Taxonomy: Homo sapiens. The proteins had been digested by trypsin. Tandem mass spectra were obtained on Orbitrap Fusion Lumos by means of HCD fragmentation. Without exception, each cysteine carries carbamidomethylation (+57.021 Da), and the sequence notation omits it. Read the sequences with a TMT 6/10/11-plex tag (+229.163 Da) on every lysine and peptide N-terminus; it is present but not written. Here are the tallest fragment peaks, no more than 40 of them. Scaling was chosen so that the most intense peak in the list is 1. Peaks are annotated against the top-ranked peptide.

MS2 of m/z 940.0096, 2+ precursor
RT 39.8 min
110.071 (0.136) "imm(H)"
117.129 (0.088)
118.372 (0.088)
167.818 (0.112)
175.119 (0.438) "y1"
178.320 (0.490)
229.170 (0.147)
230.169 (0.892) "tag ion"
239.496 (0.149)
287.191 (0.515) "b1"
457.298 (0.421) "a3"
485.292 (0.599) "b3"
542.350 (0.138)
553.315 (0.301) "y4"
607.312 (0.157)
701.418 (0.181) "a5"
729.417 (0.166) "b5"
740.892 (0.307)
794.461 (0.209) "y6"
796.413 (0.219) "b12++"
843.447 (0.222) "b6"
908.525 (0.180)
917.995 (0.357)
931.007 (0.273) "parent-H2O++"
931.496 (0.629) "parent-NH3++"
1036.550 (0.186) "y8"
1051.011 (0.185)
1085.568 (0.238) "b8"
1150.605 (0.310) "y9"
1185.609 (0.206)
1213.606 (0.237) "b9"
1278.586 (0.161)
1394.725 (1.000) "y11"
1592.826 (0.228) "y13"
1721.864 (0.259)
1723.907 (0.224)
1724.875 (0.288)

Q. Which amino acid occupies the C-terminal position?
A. Arginine (R)

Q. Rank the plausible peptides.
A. GPTPFNQNQLHQLR
Conf.: 99%
Alternatives: nothing close

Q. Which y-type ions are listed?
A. y1, y4, y6, y8, y9, y11 and y13.

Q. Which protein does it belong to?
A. SWI/SNF-related matrix-associated actin-dependent regulator of chromatin subfamily A member 4 (SMARCA4, P51532), residues 168 to 181.

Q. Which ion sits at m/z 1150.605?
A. It is y9 at m/z 1150.605: the last 9 residues (NQNQLHQLR), charge 1+.